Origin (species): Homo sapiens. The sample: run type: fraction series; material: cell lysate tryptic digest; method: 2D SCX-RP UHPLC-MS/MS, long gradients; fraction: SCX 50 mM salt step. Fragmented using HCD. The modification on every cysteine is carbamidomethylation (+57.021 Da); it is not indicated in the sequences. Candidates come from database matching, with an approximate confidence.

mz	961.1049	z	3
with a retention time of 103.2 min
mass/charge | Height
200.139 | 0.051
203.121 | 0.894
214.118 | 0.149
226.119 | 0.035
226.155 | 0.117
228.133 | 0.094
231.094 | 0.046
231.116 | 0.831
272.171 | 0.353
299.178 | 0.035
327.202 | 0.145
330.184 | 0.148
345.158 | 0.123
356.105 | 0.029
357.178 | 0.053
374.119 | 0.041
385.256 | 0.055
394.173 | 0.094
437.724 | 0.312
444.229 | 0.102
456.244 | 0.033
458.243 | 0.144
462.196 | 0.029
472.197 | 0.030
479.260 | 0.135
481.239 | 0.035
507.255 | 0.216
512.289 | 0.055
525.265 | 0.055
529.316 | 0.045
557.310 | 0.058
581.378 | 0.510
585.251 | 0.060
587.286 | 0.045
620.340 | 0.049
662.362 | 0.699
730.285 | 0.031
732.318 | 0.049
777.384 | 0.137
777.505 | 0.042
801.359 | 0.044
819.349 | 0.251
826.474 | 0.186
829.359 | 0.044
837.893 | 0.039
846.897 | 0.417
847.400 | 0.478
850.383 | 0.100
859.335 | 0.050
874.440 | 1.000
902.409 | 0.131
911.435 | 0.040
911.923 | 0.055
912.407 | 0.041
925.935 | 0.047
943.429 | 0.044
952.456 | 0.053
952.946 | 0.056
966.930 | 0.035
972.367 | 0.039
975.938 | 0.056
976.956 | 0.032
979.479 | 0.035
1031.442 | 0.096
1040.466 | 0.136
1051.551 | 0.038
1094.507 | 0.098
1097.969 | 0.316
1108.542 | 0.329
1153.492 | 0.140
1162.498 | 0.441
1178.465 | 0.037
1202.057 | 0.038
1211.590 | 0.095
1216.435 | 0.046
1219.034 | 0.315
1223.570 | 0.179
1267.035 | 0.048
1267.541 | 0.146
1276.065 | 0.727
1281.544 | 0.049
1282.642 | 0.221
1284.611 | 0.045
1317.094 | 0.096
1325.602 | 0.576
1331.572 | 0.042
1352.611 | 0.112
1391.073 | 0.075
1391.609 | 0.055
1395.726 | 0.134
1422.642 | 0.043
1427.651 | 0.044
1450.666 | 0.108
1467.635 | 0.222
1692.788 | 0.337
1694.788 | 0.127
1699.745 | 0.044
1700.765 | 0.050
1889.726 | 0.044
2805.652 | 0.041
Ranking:
1. VMVNLEDEEEPKDEDFSPDGGYIPR with an M+1 precursor - 0.90
Mods: none
Formula: C124H186N30O47S
Monoisotopic mass: 2879.2807 Da
Explained intensity: 74%
Backbone bonds with an ion: 18 of 24
Protein: Thioredoxin domain-containing protein 12 (TXNDC12, O95881)
Measured neutral mass: 2880.293 Da (M+1 peak)
Ions assigned:
- int(NL-CO), 200.139
- a2, 203.121
- int(VN), 214.118
- int(PK), 226.155
- int(NL), 228.133
- b2, 231.116
- y2, 272.171
- int(VNL), 327.202
- b3, 330.184
- int(MVN), 345.158
- int(NLE), 357.178
- int(EDE), 374.119
- y3, 385.256
- y8 2+, 437.724
- b4, 444.229
- int(VNLE), 456.244
- int(MVNL), 458.243
- y9 2+, 481.239
- a5, 529.316
- b5, 557.310
- int(PKDED), 585.251
- y6, 662.362
- int(PKDEDF), 732.318
- y7, 777.384
- b14 2+, 829.359
- y15-H2O 2+, 837.893
- y15 2+, 846.897
- y15 2+ 13C, 847.400
- y8, 874.440
- y16-H2O 2+, 902.409
- b8-H2O, 912.407
- y17-H2O 2+, 966.930
- y17 2+, 975.938
- y18-H2O 2+, 1031.442
- y18 2+, 1040.466
- y19 2+, 1097.969
- y10, 1108.542
- y20-H2O 2+, 1153.492
- y20 2+, 1162.498
- y21 2+, 1219.034
- y11, 1223.570
- b11-H2O, 1267.541
- y22 2+, 1276.065
- y23-NH3 2+, 1317.094
- y23 2+, 1325.602
- y12, 1352.611
- y13, 1467.635
- y15, 1692.788